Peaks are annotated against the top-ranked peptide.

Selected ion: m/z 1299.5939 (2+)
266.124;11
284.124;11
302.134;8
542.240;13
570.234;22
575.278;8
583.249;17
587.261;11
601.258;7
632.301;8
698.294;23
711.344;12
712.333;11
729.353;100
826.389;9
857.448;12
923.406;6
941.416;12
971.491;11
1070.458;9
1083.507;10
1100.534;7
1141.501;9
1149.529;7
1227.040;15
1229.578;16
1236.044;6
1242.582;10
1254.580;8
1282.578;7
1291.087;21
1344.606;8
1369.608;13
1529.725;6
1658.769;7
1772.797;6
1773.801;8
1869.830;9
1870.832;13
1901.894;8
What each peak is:
y5	575.278
y6 +G	632.301
y7 +P	729.353
y8 +K	857.448
y9 +N	971.491
y10 +E	1100.534
y11 +E	1229.578
y12 +D	1344.606
y16	1772.797
y19++ +HQK	1083.507
b3 +DSV	302.134
b5 +MH	570.234
b6 +Q	698.294
b7 +K	826.389
b8 +D	941.416
b9 +E	1070.458
b10 +A	1141.501
b11 +L	1254.580
b12 +D	1369.608
b16	1869.830
y7-H2O	711.344
y7-NH3	712.333
b3-H2O	284.124
b8-H2O	923.406
a5	542.240
prec-NH3++	1291.087
int(HQ)	266.124
int(PGGQQD)	583.249
y16 iso1	1773.801
b16 iso1	1870.832
Leading candidate: DSVMHQKDEALDEENKPGGQQDK
Est. probability: 0.99
Formula: C105H168N32O43S; Theoretical neutral mass: 2597.1664 Da; Bond coverage: 16 of 22; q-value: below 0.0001; Source protein: Microtubule-associated protein 1A (Map1a, Q9QYR6); Residues: 1369-1391; Measured neutral mass: 2597.173 Da; Residues whose order the peaks leave open: D1-V3, G19-K23

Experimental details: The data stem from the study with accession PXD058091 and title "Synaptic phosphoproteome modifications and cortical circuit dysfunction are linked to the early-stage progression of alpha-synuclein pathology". Material from Mus musculus was analysed. Recorded for this sample: strain: C57; material: sensorimotor cortex homogenate; treatment: alpha-synuclein preformed fibrils; time: 3 months post-injection; extract: phosphopeptide enrichment (PolyMAC). enzyme=trypsin. The instrument in this experiment was Orbitrap Fusion Lumos; ions were fragmented by HCD.